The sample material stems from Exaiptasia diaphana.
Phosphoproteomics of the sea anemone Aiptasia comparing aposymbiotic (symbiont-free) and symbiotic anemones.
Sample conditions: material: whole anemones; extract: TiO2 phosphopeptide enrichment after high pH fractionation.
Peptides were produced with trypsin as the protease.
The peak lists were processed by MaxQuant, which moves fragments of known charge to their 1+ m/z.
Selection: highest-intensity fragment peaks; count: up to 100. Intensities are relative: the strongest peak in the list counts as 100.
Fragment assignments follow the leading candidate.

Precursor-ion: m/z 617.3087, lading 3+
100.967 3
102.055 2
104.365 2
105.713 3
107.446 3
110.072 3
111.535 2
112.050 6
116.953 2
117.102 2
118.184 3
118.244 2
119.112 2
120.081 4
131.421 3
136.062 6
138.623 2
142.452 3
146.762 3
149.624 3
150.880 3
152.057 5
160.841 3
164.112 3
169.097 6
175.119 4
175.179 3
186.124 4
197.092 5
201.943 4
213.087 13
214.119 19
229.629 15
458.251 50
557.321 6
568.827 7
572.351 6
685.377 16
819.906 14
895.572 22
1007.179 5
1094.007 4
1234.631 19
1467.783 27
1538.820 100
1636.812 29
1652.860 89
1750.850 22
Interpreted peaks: 120.081 [immonium F], 175.119 [y1], 186.124 [a2], 197.092 [b2-NH3], 214.119 [b2], 229.629 [y3++], 458.251 [y3], 557.321 [y4], 685.377 [b6], 1467.783 [y12-H3PO4], 1538.820 [y13-H3PO4], 1636.812 [y13], 1652.860 [y14-H3PO4], 1750.850 [y14]
What it could be:
1. VNAFRPLT[+79.9663]ADQVPWR: near certain
Formula: C81H125N24O24P | Monoisotopic mass: 1848.9036 Da | Precursor error: +0.4 ppm | Backbone bonds with an ion: 6 of 14 | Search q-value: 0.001 | Protein: EF-hand domain-containing protein (A0A913X465) | Protein positions: 52-66 | Measured neutral mass: 1848.904 Da | Stretches of unproven order: A3-P6, L7-Q11, P13-W14